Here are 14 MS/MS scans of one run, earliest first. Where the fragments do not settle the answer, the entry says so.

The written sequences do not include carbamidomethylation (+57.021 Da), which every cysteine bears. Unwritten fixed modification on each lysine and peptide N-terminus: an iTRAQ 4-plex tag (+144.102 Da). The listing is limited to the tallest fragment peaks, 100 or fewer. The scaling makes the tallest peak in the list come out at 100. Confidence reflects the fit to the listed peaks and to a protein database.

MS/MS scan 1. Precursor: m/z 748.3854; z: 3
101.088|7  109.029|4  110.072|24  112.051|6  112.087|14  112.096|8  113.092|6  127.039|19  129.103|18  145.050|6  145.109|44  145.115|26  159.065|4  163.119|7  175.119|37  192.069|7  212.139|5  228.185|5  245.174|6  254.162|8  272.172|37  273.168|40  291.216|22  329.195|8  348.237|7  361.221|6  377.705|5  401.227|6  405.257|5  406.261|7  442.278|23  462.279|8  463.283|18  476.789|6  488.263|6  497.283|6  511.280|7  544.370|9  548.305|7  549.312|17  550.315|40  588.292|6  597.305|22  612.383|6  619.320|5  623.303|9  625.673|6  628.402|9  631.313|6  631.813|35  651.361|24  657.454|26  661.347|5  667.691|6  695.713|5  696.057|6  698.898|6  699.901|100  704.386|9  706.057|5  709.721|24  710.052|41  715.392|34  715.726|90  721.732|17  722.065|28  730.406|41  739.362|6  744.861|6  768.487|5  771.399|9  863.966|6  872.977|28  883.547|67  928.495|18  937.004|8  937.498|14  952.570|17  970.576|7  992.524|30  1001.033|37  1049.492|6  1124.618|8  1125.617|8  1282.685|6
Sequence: QQSSSSKGDS(ph)PELKPR - 99%
PTMs: phosphorylation on S10
Calculated monoisotopic mass: 2242.1320 Da
Protein match: Disabled homolog 2-interacting protein (Dab2ip, Q3UHC7)
Fragment assignments: y1+ at 175.12 | y2+ at 272.17 | y3+ at 544.37 | y4+ at 657.45 | y6+ at 883.55 | y6++ at 442.28 | b1+ at 273.17 | b2+ at 401.23 | b3+ at 488.26 | b7++ at 511.28 | b9++ at 597.31 | y2-H2O+ at 254.16 | y5-H2O+ at 768.49 | y7-H3PO4+ at 952.57 | y7-H3PO4++ at 476.79 | y9-H3PO4+ at 1124.62 | y14-H3PO4++ at 872.98 | y15-H3PO4++ at 937.00 | b10-H3PO4++ at 631.81 | b12-H3PO4++ at 744.86 | b14-H3PO4++ at 937.50 | a1+ at 245.17 | parent-H3PO4+++ at 715.73 | int PELK at 612.38 | immonium R-NH3 at 112.09 | tag ion at 145.11 | y9-H3PO4+ 13C at 1125.62

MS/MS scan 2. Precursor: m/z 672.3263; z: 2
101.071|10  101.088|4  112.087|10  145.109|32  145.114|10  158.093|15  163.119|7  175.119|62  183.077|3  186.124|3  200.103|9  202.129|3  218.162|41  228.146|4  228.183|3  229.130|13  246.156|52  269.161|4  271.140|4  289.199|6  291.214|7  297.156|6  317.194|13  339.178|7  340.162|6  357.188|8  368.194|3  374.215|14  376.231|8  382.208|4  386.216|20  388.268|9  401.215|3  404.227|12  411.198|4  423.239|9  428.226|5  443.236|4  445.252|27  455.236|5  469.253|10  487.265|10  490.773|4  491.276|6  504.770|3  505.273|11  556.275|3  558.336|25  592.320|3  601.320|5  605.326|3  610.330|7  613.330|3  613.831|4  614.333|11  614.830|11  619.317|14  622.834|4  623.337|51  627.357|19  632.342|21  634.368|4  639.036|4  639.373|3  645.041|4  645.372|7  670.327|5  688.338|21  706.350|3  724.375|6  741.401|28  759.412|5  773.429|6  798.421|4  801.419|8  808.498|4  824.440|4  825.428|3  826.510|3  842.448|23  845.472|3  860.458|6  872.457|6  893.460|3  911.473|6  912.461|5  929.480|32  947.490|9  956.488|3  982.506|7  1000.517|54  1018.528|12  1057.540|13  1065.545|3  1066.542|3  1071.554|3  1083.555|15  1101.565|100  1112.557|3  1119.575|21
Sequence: TASTNS(ph)IAQAR - 99%
PTMs: phosphorylation on S6
Calculated monoisotopic mass: 1342.6364 Da
Protein match: Guanine nucleotide-binding protein G(I)/G(S)/G(O) subunit gamma-12 (Gng12, Q9DAS9)
Fragment assignments: y1+ at 175.12 | y3+ at 374.22 | y4+ at 445.25 | y5+ at 558.34 | b1+ at 246.16 | b2+ at 317.19 | b3+ at 404.23 | b4+ at 505.27 | b5+ at 619.32 | y1-NH3+ at 158.09 | y2-H2O+ at 228.15 | y2-NH3+ at 229.13 | y3-NH3+ at 357.19 | y4-NH3+ at 428.23 | y6-H3PO4+ at 627.36 | y7-H3PO4+ at 741.40 | y8-H3PO4+ at 842.45 | y9-H3PO4+ at 929.48 | b3-H2O+ at 386.22 | b4-H2O+ at 487.27 | b6-H3PO4+ at 688.34 | b7-H3PO4+ at 801.42 | b8-H3PO4+ at 872.46 | b9-H3PO4+ at 1000.52 | b10-H3PO4+ at 1071.55 | a1+ at 218.16 | a2+ at 289.20 | a3+ at 376.23 | parent-H3PO4++ at 623.34 | int AQ at 200.10 | int AQA at 271.14 | immonium Q at 101.07 | immonium R-NH3 at 112.09 | tag ion at 145.11

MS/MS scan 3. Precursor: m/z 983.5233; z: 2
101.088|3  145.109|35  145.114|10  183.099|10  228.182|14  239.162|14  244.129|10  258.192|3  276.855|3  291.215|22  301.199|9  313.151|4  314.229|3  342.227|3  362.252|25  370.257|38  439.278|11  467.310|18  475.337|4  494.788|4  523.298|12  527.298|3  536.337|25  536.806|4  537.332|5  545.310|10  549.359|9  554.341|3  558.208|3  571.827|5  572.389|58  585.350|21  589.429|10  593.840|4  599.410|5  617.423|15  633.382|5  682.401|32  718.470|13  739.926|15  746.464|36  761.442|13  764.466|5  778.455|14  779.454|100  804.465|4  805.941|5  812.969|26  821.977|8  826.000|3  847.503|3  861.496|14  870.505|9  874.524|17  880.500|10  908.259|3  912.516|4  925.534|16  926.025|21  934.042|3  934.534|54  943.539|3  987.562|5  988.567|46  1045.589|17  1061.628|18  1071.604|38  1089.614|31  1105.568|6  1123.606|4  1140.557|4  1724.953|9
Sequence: LSKEQNTPPKS(ph)PQ - 99%
PTMs: phosphorylation on S11
Calculated monoisotopic mass: 1965.0298 Da
Protein match: La-related protein 4B (Larp4b, Q6A0A2)
Fragment assignments: y2+ at 244.13 | b1+ at 258.19 | b3+ at 617.42 | b4+ at 746.46 | b5+ at 874.52 | b6+ at 988.57 | b6++ at 494.79 | b7+ at 1089.61 | b7++ at 545.31 | b8++ at 593.84 | b10++ at 778.46 | y3-H3PO4+ at 313.15 | y4-H3PO4+ at 585.35 | y5-H3PO4+ at 682.40 | y6-H3PO4+ at 779.45 | y7-H3PO4+ at 880.50 | y12-H3PO4++ at 805.94 | b3-H2O+ at 599.41 | b7-H2O+ at 1071.60 | b11-H3PO4++ at 812.97 | b12-H3PO4++ at 861.50 | a3+ at 589.43 | a4+ at 718.47 | parent-H3PO4++ at 934.53 | int PK at 370.26 | int PPK at 467.31 | tag ion at 145.11

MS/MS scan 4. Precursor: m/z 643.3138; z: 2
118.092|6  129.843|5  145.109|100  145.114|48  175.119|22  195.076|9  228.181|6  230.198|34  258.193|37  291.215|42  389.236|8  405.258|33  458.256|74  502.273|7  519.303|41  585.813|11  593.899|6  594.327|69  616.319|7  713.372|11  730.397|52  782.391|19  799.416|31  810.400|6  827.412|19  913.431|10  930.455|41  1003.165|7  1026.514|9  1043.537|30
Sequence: IMS(ph)PNNNK - 99%
PTMs: phosphorylation on S3
Calculated monoisotopic mass: 1284.6141 Da
Protein match: Tyrosine-protein kinase BAZ1B (Baz1b, Q9Z277)
Fragment assignments: y1+ at 291.22 | y2+ at 405.26 | y3+ at 519.30 | y5+ at 730.40 | b1+ at 258.19 | b2+ at 389.24 | y3-NH3+ at 502.27 | y4-NH3+ at 616.32 | y5-NH3+ at 713.37 | y6-H3PO4+ at 799.42 | y7-H3PO4+ at 930.46 | b3-H3PO4+ at 458.26 | a1+ at 230.20 | parent-H3PO4++ at 594.33 | tag ion at 145.11

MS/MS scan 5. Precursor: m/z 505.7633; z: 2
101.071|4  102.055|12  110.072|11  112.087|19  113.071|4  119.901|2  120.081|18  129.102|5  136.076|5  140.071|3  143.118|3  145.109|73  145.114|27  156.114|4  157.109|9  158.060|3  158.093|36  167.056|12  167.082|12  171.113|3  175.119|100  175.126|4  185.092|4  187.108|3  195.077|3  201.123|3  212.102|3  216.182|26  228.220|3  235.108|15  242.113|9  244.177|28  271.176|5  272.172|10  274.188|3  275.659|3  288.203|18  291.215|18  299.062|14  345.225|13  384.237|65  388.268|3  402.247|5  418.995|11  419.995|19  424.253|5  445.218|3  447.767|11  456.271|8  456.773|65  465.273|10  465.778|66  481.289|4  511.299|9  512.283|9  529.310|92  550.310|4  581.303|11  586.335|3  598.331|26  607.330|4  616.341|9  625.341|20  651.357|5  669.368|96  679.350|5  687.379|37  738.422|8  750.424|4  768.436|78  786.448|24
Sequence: VAS(ph)PSGLR - 99%
PTMs: phosphorylation on S3
Calculated monoisotopic mass: 1009.5079 Da
Protein match: ATP-sensitive inward rectifier potassium channel 10 (Kcnj10, Q9JM63)
Fragment assignments: y1+ at 175.12 | y2+ at 288.20 | y3+ at 345.23 | y5+ at 529.31 | b1+ at 244.18 | y1-H2O+ at 157.11 | y1-NH3+ at 158.09 | y2-NH3+ at 271.18 | y5-H2O+ at 511.30 | y5-NH3+ at 512.28 | y6-H3PO4+ at 598.33 | y7-H3PO4+ at 669.37 | b3-H3PO4+ at 384.24 | b4-H3PO4+ at 481.29 | b6-H3PO4+ at 625.34 | b7-H3PO4+ at 738.42 | a1+ at 216.18 | parent-H3PO4++ at 456.77 | int GL-CO at 143.12 | int PS-H2O at 167.08 | int GL at 171.11 | int PS at 185.09 | int PSG at 242.11 | immonium R-NH3 at 112.09 | tag ion at 145.11

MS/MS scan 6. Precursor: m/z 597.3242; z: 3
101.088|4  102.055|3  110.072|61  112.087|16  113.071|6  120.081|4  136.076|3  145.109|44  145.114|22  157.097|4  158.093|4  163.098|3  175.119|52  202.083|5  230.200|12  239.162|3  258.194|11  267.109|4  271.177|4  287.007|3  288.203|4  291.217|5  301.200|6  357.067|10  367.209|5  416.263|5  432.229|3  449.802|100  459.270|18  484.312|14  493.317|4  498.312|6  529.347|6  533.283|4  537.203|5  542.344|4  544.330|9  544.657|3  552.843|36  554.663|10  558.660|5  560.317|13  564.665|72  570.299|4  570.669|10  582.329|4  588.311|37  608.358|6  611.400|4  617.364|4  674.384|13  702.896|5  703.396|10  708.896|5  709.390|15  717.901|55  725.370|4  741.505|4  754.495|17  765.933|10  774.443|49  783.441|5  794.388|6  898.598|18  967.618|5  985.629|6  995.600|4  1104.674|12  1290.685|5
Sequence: ISNEHS(ph)PKLQIR - 99%
PTMs: phosphorylation on S6
Calculated monoisotopic mass: 1788.9491 Da
Protein match: Disks large-associated protein 1 (Dlgap1, Q9D415)
Fragment assignments: y1+ at 175.12 | y2+ at 288.20 | y3+ at 416.26 | y4+ at 529.35 | y6+ at 898.60 | y6++ at 449.80 | b1+ at 258.19 | b3+ at 459.27 | b4+ at 588.31 | b5+ at 725.37 | y1-NH3+ at 158.09 | y2-NH3+ at 271.18 | y7-H3PO4+ at 967.62 | y7-H3PO4++ at 484.31 | y8-H3PO4+ at 1104.67 | y8-H3PO4++ at 552.84 | y9-H3PO4++ at 617.36 | y10-H3PO4++ at 674.38 | y11-H3PO4++ at 717.90 | b4-H2O+ at 570.30 | b6-H3PO4+ at 794.39 | b8-H3PO4++ at 582.33 | b10-H3PO4++ at 702.90 | a1+ at 230.20 | a4+ at 560.32 | parent-H3PO4+++ at 564.67 | int SN at 202.08 | int EH at 267.11 | int PKLQ at 611.40 | immonium E at 102.06 | immonium H at 110.07 | immonium R-NH3 at 112.09 | tag ion at 145.11

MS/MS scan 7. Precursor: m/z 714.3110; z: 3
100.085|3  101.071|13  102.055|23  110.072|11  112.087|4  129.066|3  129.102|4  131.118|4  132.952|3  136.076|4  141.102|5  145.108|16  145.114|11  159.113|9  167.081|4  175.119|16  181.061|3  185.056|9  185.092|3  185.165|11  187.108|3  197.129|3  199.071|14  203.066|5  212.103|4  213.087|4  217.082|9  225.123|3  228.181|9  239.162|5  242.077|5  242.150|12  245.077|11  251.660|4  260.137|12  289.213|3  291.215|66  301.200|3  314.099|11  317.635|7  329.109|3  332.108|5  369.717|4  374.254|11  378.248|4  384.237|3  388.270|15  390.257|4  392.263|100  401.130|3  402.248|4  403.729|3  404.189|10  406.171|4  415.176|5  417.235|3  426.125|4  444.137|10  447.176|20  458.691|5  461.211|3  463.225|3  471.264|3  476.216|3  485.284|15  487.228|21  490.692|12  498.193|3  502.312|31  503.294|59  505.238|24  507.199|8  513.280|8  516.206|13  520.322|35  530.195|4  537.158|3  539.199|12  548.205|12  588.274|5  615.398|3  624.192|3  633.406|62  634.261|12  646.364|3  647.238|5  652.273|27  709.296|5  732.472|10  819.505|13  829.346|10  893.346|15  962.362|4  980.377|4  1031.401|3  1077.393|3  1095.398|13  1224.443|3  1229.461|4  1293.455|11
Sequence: DSGTM(ox)GS(ph)DSDESVIQTK - 95%
PTMs: oxidation on M5 and phosphorylation on S7
Calculated monoisotopic mass: 2139.9123 Da
Protein match: Interferon-induced helicase C domain-containing protein 1 (Ifih1, Q8R5F7)
Fragment assignments: y1+ at 291.22 | y2+ at 392.26 | y3+ at 520.32 | y4+ at 633.41 | y5+ at 732.47 | y6+ at 819.51 | b1+ at 260.14 | b3+ at 404.19 | b4+ at 505.24 | b5+ at 652.27 | b6+ at 709.30 | y2-H2O+ at 374.25 | y3-H2O+ at 502.31 | y3-NH3+ at 503.29 | y3-H2O++ at 251.66 | y4-H2O+ at 615.40 | b4-H2O+ at 487.23 | b5-CH4SO+ at 588.27 | b5-H2O+ at 634.26 | b8-H3PO4+ at 893.35 | b9-H3PO4+ at 980.38 | b10-H3PO4+ at 1095.40 | b11-H3PO4+ at 1224.44 | int SV-CO at 159.11 | int DS-H2O at 185.06 | int SV at 187.11 | int ES-H2O at 199.07 | int DS at 203.07 | int ES at 217.08 | int IQ at 242.15 | int DE at 245.08 | int SDE-H2O at 314.10 | int SDE at 332.11 | immonium Q at 101.07 | immonium E at 102.06 | tag ion at 145.11

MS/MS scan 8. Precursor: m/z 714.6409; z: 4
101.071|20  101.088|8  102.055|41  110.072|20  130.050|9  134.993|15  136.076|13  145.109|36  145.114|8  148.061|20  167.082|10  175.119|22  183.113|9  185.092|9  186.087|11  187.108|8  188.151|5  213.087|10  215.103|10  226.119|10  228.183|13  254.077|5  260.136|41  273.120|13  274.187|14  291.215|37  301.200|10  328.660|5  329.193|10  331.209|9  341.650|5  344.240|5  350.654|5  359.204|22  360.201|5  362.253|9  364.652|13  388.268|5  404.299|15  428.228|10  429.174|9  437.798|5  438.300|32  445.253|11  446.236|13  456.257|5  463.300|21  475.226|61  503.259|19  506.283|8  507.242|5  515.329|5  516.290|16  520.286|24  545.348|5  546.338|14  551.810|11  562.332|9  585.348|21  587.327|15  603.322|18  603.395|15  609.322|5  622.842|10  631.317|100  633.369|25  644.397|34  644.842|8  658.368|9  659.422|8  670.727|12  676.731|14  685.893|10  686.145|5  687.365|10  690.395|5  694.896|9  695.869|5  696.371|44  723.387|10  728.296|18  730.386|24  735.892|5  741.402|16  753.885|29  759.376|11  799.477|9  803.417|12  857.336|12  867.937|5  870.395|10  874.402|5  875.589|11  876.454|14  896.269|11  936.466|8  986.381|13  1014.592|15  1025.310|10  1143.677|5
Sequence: DVSGQVPSAGKSS(ph)PTVDKAQLK - 60%; else DVSGQVPS(ph)AGKSSPTVDKAQLK - 25%; else DVSGQVPSAGKS(ph)SPTVDKAQLK - 15%
The fragments leave the site open.
Protein match: Chloride channel CLIC-like protein 1 (Clcc1, Q99LI2)
Fragment assignments under the best match: y1+ at 291.22 | y2+ at 404.30 | y4+ at 603.40 | y5+ at 875.59 | y5++ at 438.30 | y7++ at 545.35 | y9++ at 644.40 | b1+ at 260.14 | b2+ at 359.20 | b3+ at 446.24 | b4+ at 503.26 | b5+ at 631.32 | b6+ at 730.39 | y1-NH3+ at 274.19 | y3-NH3+ at 515.33 | y16-H3PO4++ at 1014.59 | b3-H2O+ at 428.23 | b13-H3PO4++ at 735.89 | a2+ at 331.21 | a5+ at 603.32 | int SGQ at 273.12 | int PSAGK at 585.35 | int DKAQ at 587.33 | immonium Q at 101.07 | tag ion at 145.11

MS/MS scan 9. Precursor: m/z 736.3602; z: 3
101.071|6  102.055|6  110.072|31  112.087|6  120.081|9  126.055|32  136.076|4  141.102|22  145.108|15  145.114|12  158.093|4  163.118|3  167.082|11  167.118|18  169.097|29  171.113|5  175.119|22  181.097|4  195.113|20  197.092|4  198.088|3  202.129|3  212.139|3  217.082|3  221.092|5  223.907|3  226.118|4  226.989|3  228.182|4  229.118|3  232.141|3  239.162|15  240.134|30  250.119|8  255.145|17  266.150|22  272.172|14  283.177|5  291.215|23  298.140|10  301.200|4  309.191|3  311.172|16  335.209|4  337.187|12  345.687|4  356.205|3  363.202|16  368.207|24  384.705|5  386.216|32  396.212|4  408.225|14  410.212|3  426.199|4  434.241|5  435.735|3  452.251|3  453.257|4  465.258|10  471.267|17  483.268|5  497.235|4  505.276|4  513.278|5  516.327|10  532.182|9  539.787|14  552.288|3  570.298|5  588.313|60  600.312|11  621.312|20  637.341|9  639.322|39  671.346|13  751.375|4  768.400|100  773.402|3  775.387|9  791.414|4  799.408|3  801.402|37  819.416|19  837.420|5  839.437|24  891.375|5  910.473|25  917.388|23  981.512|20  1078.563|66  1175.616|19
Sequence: GPSPSS(ph)PTPPPAAAPAEQAPR - 95%
PTMs: phosphorylation on S6
Calculated monoisotopic mass: 2206.0541 Da
Protein match: Glucocorticoid-induced transcript 1 protein (Glcci1, Q8K3I9)
Fragment assignments: y1+ at 175.12 | y2+ at 272.17 | y4+ at 471.27 | y5+ at 600.31 | y6+ at 671.35 | y7+ at 768.40 | y7++ at 384.71 | y8+ at 839.44 | y9+ at 910.47 | y10+ at 981.51 | y11+ at 1078.56 | y11++ at 539.79 | y12+ at 1175.62 | y12++ at 588.31 | b1+ at 202.13 | b3+ at 386.22 | b4+ at 483.27 | b5+ at 570.30 | y1-NH3+ at 158.09 | y2-NH3+ at 255.15 | y4-H2O+ at 453.26 | y7-NH3+ at 751.38 | b3-H2O+ at 368.21 | b4-H2O+ at 465.26 | b5-H2O+ at 552.29 | b6-H3PO4+ at 639.32 | b8-H3PO4+ at 837.42 | b8-H2O+ at 917.39 | int PA-CO at 141.10 | int PP-CO at 167.12 | int PA at 169.10 | int PP at 195.11 | int PAA at 240.13 | int PPA at 266.15 | int PAE at 298.14 | int PAAA at 311.17 | int PPAA at 337.19 | int PPPA at 363.20 | int PPAAA at 408.23 | int PAEQ at 426.20 | int PPPAA at 434.24 | int PAEQA at 497.24 | int PPPAAA at 505.28 | immonium Q at 101.07 | immonium E at 102.06 | immonium R-NH3 at 112.09 | tag ion at 145.11

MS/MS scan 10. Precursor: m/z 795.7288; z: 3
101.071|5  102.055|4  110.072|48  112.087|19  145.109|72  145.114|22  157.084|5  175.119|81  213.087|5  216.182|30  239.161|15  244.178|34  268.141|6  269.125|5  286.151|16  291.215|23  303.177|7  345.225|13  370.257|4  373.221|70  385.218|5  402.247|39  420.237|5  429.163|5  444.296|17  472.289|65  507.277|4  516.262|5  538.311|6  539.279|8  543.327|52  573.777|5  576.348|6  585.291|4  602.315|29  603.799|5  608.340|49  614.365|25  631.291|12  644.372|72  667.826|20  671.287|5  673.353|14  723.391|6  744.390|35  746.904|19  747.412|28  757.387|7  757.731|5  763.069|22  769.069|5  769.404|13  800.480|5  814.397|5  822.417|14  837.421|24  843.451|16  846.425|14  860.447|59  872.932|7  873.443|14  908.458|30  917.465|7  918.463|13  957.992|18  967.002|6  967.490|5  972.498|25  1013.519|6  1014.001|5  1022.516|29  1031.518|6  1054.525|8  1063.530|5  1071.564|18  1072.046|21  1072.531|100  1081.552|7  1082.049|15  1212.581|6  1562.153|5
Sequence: VEVAAPAHRGT(ph)PDTDLEVQR - 99%
PTMs: phosphorylation on T11
Calculated monoisotopic mass: 2384.1607 Da
Protein match: Ataxin-1-like (Atxn1l, P0C7T6)
Fragment assignments: y1+ at 175.12 | y2+ at 303.18 | y3+ at 402.25 | y5+ at 644.37 | y7+ at 860.45 | y9+ at 1072.53 | b1+ at 244.18 | b2+ at 373.22 | b3+ at 472.29 | b4+ at 543.33 | b5+ at 614.37 | b9++ at 538.31 | y2-NH3+ at 286.15 | y3-NH3+ at 385.22 | y9-H2O+ at 1054.53 | y11-H3PO4+ at 1212.58 | y15-H3PO4++ at 837.42 | y17-H3PO4++ at 908.46 | y18-H3PO4++ at 957.99 | y19-H3PO4++ at 1022.52 | b11-H3PO4++ at 608.34 | b15-H3PO4++ at 822.42 | a1+ at 216.18 | a2+ at 345.23 | a3+ at 444.30 | parent-H3PO4+++ at 763.07 | int PD at 213.09 | int PDTD at 429.16 | int PDTDLE at 671.29 | immonium Q at 101.07 | immonium E at 102.06 | immonium H at 110.07 | immonium R-NH3 at 112.09 | tag ion at 145.11

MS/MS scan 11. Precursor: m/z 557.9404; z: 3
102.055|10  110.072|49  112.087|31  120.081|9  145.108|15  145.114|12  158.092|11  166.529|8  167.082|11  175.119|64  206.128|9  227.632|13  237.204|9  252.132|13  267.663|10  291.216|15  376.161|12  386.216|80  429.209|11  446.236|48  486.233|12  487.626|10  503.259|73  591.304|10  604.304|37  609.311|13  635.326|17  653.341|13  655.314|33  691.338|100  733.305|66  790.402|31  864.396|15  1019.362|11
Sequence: ATS(ph)PSTLVSTGPSSR - 75%; else AT(ph)SPSTLVSTGPSSR - 15%; else ATSPS(ph)TLVSTGPSSR - 5%
The fragments leave the site open.
Protein match: Microtubule-associated protein 4 (Map4, P27546)
Fragment assignments under the best match: y1+ at 175.12 | y4+ at 446.24 | y5+ at 503.26 | y5++ at 252.13 | y6+ at 604.30 | y7+ at 691.34 | y8+ at 790.40 | y1-NH3+ at 158.09 | y4-NH3+ at 429.21 | y5-NH3+ at 486.23 | b3-H3PO4+ at 386.22 | b7-H2O+ at 864.40 | immonium R-NH3 at 112.09 | tag ion at 145.11

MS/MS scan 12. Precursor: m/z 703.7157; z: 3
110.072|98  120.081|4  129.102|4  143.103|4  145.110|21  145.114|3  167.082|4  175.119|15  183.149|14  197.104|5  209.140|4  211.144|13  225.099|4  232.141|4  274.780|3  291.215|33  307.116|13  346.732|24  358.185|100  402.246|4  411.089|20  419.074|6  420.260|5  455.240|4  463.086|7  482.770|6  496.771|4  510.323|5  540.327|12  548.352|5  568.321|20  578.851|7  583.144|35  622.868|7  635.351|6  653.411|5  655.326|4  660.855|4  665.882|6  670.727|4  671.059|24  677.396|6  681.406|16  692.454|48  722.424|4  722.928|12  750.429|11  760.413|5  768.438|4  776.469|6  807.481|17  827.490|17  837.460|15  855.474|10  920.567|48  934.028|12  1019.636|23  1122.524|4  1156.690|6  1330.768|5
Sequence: SGS(ph)PLLSSHVLDKEK - 99%
PTMs: phosphorylation on S3
Calculated monoisotopic mass: 2108.1244 Da
Protein match: Myb/SANT-like DNA-binding domain-containing protein 3 (Msantd3, Q9CR78)
Fragment assignments: y1+ at 291.22 | y2+ at 420.26 | y3+ at 692.45 | y3++ at 346.73 | y4+ at 807.48 | y5+ at 920.57 | y6+ at 1019.64 | y6++ at 510.32 | y7+ at 1156.69 | y7++ at 578.85 | y9+ at 1330.77 | y9++ at 665.88 | y10++ at 722.42 | y12++ at 827.49 | b1+ at 232.14 | y2-H2O+ at 402.25 | b3-H3PO4+ at 358.19 | b4-H3PO4+ at 455.24 | b5-H3PO4+ at 568.32 | b6-H3PO4+ at 681.41 | b7-H3PO4+ at 768.44 | b8-H3PO4+ at 855.47 | b9-H3PO4++ at 496.77 | parent-H3PO4+++ at 671.06 | int PL-CO at 183.15 | int SH-CO at 197.10 | int PL at 211.14 | int SH at 225.10 | int PLLSSH at 635.35 | immonium H at 110.07 | tag ion at 145.11

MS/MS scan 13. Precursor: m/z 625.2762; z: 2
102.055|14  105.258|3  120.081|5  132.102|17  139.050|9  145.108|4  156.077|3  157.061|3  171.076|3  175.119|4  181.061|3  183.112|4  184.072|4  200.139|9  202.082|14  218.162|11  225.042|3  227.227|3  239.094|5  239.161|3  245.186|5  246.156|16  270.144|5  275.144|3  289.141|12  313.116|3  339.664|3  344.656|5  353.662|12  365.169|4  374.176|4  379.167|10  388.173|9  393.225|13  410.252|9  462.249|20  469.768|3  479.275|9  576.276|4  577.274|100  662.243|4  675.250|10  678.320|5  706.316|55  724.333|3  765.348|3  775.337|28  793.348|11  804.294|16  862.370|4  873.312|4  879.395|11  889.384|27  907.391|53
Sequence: TFS(ph)DESNIL - 99%
PTMs: phosphorylation on S3
Calculated monoisotopic mass: 1248.5397 Da
Protein match: Phospholipid-transporting ATPase 11C (Atp11c, Q9QZW0)
Fragment assignments: y1+ at 132.10 | y2+ at 245.19 | b1+ at 246.16 | b2+ at 393.23 | b4+ at 675.25 | b5+ at 804.29 | b3-H3PO4+ at 462.25 | b4-H3PO4+ at 577.27 | b5-H3PO4+ at 706.32 | b6-H3PO4+ at 793.35 | b6-H2O+ at 873.31 | b7-H3PO4+ at 907.39 | a1+ at 218.16 | int SN-H2O at 184.07 | int SN at 202.08 | immonium E at 102.06 | immonium F at 120.08 | tag ion at 145.11

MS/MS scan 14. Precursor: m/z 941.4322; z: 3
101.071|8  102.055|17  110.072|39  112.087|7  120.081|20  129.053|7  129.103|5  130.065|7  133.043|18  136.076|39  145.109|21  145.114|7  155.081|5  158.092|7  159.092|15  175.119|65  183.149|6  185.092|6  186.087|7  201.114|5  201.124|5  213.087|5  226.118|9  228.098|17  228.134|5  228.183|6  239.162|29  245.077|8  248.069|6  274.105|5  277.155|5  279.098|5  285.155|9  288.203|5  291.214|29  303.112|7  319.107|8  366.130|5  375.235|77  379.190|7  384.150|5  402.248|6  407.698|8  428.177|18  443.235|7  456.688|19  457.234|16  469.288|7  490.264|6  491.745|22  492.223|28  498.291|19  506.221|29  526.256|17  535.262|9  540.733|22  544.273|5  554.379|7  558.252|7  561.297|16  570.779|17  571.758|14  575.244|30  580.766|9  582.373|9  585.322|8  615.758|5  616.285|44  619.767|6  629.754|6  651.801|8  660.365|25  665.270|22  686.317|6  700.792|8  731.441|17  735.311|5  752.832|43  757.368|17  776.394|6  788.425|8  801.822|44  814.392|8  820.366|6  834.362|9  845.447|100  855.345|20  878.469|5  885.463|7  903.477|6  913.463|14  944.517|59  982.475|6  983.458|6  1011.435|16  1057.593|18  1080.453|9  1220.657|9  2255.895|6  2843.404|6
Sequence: RQS(ph)SGDGVSCAASDYLVGQVADSLR - 55%; else RQSS(ph)GDGVSCAASDYLVGQVADSLR - 45%
The fragments leave the site open.
Fragment assignments under the best match: y1+ at 175.12 | y2+ at 288.20 | y3+ at 375.24 | y4+ at 490.26 | y5+ at 561.30 | y6+ at 660.37 | y7+ at 788.43 | y8+ at 845.45 | y9+ at 944.52 | y10+ at 1057.59 | y11+ at 1220.66 | b6+ at 855.35 | b6++ at 428.18 | b7++ at 456.69 | b8+ at 1011.44 | b8++ at 506.22 | b10++ at 629.75 | b11++ at 665.27 | b12++ at 700.79 | b14++ at 801.82 | y1-NH3+ at 158.09 | y5-NH3+ at 544.27 | b3-H3PO4+ at 498.29 | b4-H3PO4+ at 585.32 | b6-H3PO4+ at 757.37 | b6-H3PO4++ at 379.19 | b7-H3PO4+ at 814.39 | b7-H3PO4++ at 407.70 | b8-H3PO4+ at 913.46 | b8-H3PO4++ at 457.23 | b9-H2O+ at 1080.45 | b9-H2O++ at 540.73 | b10-H3PO4++ at 580.77 | b11-H3PO4++ at 616.29 | b12-H3PO4++ at 651.80 | b14-H3PO4++ at 752.83 | b15-H3PO4++ at 834.36 | int GQ at 186.09 | int SL at 201.12 | int QV at 228.13 | int SC at 248.07 | int ASD at 274.11 | int YL at 277.16 | int DY at 279.10 | int VGQ at 285.16 | int CAA at 303.11 | int SCA at 319.11 | int SDY at 366.13 | immonium Q at 101.07 | immonium R-NH3 at 112.09 | immonium C(cam) at 133.04 | immonium Y at 136.08 | tag ion at 145.11

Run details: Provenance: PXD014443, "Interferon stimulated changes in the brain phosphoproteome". Material from Mus musculus was analysed. Recorded for this sample: material: primary astrocytes; extract: singly phosphorylated peptides; fraction: 2. Enzymatic digestion was performed using trypsin. Instrument | Q Exactive.